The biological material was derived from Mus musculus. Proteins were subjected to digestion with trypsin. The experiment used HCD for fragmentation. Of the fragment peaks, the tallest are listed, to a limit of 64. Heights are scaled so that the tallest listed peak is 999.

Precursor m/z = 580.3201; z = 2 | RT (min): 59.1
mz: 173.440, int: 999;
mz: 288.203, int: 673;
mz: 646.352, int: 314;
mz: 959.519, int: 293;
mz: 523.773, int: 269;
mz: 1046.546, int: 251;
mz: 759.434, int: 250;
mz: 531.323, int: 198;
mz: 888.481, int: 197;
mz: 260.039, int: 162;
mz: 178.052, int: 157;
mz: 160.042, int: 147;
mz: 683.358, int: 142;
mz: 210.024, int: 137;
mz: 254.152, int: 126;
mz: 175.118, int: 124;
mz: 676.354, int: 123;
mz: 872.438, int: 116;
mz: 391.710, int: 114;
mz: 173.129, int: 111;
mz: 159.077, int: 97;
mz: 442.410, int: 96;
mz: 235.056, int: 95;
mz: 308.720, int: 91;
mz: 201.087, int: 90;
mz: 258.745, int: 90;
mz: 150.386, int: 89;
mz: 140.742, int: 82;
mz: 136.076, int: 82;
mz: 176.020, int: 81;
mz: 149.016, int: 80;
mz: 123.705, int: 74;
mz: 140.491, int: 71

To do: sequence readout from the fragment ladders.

A neutral mass of 1158.626 Da follows from the precursor at m/z 580.3201 with charge 2+.

y series | from C-terminus | start H2O + H+ (19.018):
y1 175.118: +156.100 = R
y2 288.203: +113.085 = L/I
y4 531.323: +243.120 = a gap, perhaps D + K, or G + W, or R + S
y5 646.352: +115.029 = D
y6 759.434: +113.082 = L/I
y7 888.481: +129.047 = E
y8 959.519: +71.038 = A
y9 1046.546: +87.027 = S
Delta (MH+ - last y): 113.09 = L/I

These steps get as far as LSAELD<243.120>LR, leaving the gaps open. I and L are not distinguished.

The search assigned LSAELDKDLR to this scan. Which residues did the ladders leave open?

- KD: calculated 243.122, observed 243.120
The whole peptide comes to 1158.624 Da, against 1158.626 measured.

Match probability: 0.99
Fragment ions:
288.203  y_2
646.352  y_5
959.519  y_8
523.773  y_9²⁺
1046.546  y_9
759.434  y_6
531.323  y_4
888.481  y_7
254.152  b_3-H2O
175.118  y_1
872.438  b_8
173.129  a_2
159.077  int. SA
201.087  int. AE